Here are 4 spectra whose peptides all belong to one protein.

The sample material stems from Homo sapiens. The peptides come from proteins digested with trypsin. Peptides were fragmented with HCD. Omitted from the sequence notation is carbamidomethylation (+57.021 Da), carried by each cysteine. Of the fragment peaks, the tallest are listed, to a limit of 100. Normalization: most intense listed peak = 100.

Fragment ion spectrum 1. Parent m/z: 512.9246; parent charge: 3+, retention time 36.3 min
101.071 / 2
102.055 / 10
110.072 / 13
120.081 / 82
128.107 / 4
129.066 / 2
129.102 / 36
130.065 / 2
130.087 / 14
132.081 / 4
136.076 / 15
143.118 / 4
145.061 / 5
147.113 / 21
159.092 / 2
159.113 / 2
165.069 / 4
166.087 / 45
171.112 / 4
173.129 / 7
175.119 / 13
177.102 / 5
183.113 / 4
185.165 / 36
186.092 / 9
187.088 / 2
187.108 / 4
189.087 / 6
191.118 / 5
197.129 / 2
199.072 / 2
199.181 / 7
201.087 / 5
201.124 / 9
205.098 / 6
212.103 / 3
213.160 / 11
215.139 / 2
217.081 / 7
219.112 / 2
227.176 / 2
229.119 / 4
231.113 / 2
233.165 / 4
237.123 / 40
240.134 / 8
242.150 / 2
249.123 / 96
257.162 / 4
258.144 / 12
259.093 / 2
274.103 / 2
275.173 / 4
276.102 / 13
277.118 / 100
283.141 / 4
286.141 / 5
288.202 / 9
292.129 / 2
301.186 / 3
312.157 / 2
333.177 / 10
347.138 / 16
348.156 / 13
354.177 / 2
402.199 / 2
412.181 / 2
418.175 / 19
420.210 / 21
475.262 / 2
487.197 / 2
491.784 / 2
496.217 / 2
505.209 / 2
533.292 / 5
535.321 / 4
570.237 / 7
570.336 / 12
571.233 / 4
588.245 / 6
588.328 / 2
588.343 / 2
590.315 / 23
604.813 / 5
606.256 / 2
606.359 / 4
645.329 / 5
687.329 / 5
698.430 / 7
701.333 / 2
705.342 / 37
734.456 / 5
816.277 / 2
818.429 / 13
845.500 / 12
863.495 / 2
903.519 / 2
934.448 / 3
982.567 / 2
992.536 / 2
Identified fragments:
101.071 Imm-Q
102.055 Imm-E
129.102 y(1)-H2O
130.087 y(1)-NH3
147.113 y(1)
212.103 b(2)-CH4SO
258.144 y(2)-H2O
274.103 internal SGE
276.102 b(2)
283.141 b(3)-CH4SO
286.141 internal IDG
333.177 y(3)
347.138 b(3)
354.177 b(4)-CH4SO
402.199 y(4)-H2O
418.175 b(4)
420.210 y(4)
487.197 b(5)-H2O
505.209 b(5)
533.292 y(5)
588.245 b(6)-H2O
590.315 y(6)
606.256 b(6)
687.329 y(7)-H2O
701.333 b(7)-H2O
705.342 y(7)
818.429 y(8)
Putative IDs: {"M[Oxidation]QAASTLIDGLSGEK": 0.99}

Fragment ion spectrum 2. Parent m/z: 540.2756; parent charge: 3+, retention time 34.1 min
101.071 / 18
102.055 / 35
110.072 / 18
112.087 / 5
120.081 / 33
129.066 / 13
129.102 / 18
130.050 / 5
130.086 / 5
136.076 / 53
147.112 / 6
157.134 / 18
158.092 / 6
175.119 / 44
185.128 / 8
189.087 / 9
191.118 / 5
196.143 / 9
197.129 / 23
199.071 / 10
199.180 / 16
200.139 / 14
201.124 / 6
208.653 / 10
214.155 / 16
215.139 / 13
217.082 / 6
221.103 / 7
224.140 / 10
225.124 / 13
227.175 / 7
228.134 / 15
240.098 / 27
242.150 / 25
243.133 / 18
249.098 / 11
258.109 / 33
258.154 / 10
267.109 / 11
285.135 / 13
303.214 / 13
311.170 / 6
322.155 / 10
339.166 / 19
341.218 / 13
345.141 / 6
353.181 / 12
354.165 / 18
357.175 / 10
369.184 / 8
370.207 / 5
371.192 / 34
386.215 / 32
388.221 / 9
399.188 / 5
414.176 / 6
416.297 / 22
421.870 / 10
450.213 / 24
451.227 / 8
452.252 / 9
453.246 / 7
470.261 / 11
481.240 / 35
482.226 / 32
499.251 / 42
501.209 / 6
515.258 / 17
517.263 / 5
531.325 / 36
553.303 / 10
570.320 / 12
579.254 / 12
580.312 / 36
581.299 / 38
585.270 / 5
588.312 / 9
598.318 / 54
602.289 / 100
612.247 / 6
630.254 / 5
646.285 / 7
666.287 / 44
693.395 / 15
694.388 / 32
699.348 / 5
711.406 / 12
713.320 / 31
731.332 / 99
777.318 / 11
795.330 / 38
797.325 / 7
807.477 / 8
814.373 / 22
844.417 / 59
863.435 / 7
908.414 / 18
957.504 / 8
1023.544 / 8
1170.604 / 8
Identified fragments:
101.071 a(1)
102.055 Imm-E
112.087 Imm-R-NH3
158.092 y(1)-NH3
175.119 y(1)
214.155 a(2)
224.140 b(2)-H2O
225.124 b(2)-NH3
242.150 b(2)
258.154 y(2)-CH4SO
322.155 y(2)
339.166 internal EQV-H2O
341.218 internal QVL
345.141 internal SEQ
353.181 b(3)-H2O
354.165 b(3)-NH3
357.175 internal EQV
371.192 b(3)
386.215 y(3)-CH4SO
450.213 y(3)
470.261 internal IEQV
481.240 b(4)-H2O
482.226 b(4)-NH3
499.251 b(4)
515.258 y(4)-CH4SO
570.320 a(5)
579.254 y(4)
580.312 b(5)-H2O
581.299 b(5)-NH3
598.318 b(5)
602.289 y(5)-CH4SO
666.287 y(5)
693.395 b(6)-H2O
711.406 b(6)
731.332 y(6)-CH4SO
777.318 y(6)-H2O
795.330 y(6)
844.417 y(7)-CH4SO
908.414 y(7)
957.504 y(8)-CH4SO
1023.544 b(9)-NH3
Putative IDs: {"QIEQVLIESEQM[Oxidation]R": 0.99}

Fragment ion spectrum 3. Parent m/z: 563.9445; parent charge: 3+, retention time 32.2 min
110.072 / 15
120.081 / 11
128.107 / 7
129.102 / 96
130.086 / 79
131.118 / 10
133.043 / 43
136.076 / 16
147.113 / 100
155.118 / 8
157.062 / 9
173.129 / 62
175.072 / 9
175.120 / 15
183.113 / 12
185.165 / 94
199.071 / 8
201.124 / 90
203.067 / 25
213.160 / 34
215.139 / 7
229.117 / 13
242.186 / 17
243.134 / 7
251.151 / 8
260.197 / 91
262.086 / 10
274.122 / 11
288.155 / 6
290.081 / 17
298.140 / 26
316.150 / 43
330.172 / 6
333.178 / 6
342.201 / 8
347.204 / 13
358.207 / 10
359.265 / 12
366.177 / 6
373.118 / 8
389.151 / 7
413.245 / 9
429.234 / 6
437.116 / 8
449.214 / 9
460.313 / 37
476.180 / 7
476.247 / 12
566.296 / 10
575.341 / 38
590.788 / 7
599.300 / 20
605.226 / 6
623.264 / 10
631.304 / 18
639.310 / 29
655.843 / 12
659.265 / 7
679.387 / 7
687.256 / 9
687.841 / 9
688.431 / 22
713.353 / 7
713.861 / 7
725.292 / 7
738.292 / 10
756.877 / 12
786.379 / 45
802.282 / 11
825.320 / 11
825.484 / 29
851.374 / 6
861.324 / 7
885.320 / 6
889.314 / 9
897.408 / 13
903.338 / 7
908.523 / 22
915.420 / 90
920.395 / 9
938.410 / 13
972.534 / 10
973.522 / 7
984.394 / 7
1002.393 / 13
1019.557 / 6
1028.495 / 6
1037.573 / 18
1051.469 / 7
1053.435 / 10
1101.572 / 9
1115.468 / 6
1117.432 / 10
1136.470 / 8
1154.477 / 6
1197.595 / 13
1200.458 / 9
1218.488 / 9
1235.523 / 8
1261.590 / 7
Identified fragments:
110.072 Imm-H
129.102 y(1)-H2O
130.086 y(1)-NH3
133.043 Imm-C(cam)
147.113 y(1)
173.129 a(2)
175.072 internal SD-CO
183.113 b(2)-H2O
201.124 b(2)
203.067 internal SD
229.117 internal DL
242.186 y(2)-H2O
251.151 internal HI
260.197 y(2)
262.086 internal CE-CO
274.122 internal LC
288.155 a(3)
290.081 internal CE
298.140 b(3)-H2O
316.150 b(3)
359.265 y(3)
366.177 internal HID
389.151 internal DLC
413.245 y(7)^2+
429.234 b(4)
437.116 internal CEM[Oxidation]
460.313 y(4)
476.180 internal SDLC
575.341 y(5)
599.300 y(10)-CH4SO^2+
631.304 y(10)^2+
655.843 y(11)-CH4SO^2+
687.841 y(11)^2+
688.431 y(6)
825.484 y(7)
908.523 y(8)-CH4SO
938.410 b(8)-CH4SO
984.394 b(8)-H2O
1101.572 y(9)
1197.595 y(10)-CH4SO
1261.590 y(10)
Putative IDs: {"ISDLCEM[Oxidation]HIDTVLK": 0.99}
Likely interfering peptide: VIEFYETAR (2+), giving y(1) 175.120, b(2) 213.160, b(3) 342.201, y(3) 347.204, y(4) 476.247, y(5) 639.310, y(6) 786.379, y(7) 915.420

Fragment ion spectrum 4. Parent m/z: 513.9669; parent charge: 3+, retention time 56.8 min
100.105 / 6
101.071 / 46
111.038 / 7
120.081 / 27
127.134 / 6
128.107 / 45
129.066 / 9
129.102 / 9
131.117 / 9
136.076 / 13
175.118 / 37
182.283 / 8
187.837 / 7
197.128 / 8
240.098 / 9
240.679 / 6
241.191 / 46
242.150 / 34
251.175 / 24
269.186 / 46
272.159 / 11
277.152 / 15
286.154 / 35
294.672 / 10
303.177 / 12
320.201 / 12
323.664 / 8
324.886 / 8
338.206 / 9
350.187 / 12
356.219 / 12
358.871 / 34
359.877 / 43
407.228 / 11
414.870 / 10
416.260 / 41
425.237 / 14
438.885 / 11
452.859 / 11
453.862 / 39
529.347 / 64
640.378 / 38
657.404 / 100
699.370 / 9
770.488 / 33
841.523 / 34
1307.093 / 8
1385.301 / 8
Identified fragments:
101.071 Imm-Q
128.107 a(1)
175.118 y(1)
241.191 a(2)
242.150 internal LQ
251.175 b(2)-H2O
269.186 b(2)
286.154 y(2)-NH3
303.177 y(2)
338.206 b(3)-H2O
356.219 b(3)
416.260 y(3)
425.237 b(4)-H2O
529.347 y(4)
640.378 y(5)-NH3
657.404 y(5)
699.370 b(6)
770.488 y(6)
841.523 y(7)
Putative IDs: {"[Acetyl]-ILSSQQALQLLQR": 0.99}

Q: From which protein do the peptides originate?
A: Dynein axonemal heavy chain 8 (DNAH8, Q96JB1).